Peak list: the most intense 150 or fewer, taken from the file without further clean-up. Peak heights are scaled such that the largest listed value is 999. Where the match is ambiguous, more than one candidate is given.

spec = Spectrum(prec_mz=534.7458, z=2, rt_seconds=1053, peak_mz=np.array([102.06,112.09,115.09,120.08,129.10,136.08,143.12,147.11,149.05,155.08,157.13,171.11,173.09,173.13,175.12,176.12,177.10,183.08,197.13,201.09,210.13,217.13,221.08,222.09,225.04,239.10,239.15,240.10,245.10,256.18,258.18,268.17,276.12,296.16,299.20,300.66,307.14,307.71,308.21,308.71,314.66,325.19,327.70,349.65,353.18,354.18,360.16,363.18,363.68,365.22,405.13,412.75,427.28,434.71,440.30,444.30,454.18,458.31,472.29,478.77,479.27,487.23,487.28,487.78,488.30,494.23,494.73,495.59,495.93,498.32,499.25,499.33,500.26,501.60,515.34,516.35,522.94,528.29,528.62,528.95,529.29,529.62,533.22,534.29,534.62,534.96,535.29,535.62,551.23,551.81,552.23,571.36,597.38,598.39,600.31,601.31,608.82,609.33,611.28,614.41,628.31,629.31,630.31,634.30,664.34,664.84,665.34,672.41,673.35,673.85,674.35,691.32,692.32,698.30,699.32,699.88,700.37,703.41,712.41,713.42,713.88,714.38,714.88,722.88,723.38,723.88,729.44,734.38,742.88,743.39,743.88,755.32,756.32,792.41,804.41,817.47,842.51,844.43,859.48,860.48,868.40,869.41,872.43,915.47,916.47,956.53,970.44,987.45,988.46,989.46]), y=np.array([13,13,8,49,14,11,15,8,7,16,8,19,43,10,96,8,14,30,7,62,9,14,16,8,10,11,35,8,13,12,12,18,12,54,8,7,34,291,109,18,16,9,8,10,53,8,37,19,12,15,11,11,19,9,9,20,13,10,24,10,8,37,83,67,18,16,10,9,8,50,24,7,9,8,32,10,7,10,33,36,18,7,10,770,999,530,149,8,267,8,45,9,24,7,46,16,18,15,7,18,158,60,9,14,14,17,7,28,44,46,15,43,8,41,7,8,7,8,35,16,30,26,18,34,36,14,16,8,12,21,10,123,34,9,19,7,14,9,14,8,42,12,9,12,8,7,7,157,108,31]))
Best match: EALGFPM[Oxidation]C[Carbamidomethyl]K
Estimated probability: 99%
Not ruled out: none
Modified residues: oxidation on M7 and carbamidomethylation on C8
Theoretical neutral mass: 1067.4780 Da
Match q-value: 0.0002
From protein: Glycine--tRNA ligase alpha subunit (glyQ, Q9KVW7)
Location: 292-300
Taxon: Vibrio cholerae
Precursor neutral mass: 1067.477 Da
Order not fixed by the main ion series: E1-A2
What each peak is: a1 = 102.06, imm F = 120.08, y1-H2O = 129.10, y1 = 147.11, a2 = 173.09, b2-H2O = 183.08, b2 = 201.09, y4^2+ = 276.12, b3-H2O = 296.16, y2 = 307.14, y5^2+ = 349.65, b4-H2O = 353.18, b4-H2O isotope = 354.18, internal-PM[Oxidation]C[Carbamidomethyl] = 405.13, y7^2+ = 434.71, y3 = 454.18, y4-H2O = 533.22, y4 = 551.23, y4 isotope = 552.23, y5-CH4SO = 634.30, y6-CH4SO = 691.32, y6-CH4SO isotope = 692.32, y5 = 698.30, y6 = 755.32, y6 isotope = 756.32, y7-CH4SO = 804.41, y7 = 868.40, y7 isotope = 869.41
Another precursor seems to contribute: VRENEPFDVALRR (3+), giving y1 = 175.12, b2 = 256.18, y3 = 444.30, y4 = 515.34, y5 = 614.41, b5 = 628.31, y6 = 729.44, b7 = 872.43, b8 = 987.45

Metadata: Sample species: Vibrio cholerae O1 biovar El Tor str. N16961. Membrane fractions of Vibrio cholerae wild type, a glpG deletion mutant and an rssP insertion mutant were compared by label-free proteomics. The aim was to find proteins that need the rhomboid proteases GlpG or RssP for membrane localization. Experimental condition: strain: N16961; material: membrane fraction; fraction: gel band 10. Digestion was done with trypsin. Instrument of acquisition: Orbitrap Fusion Lumos.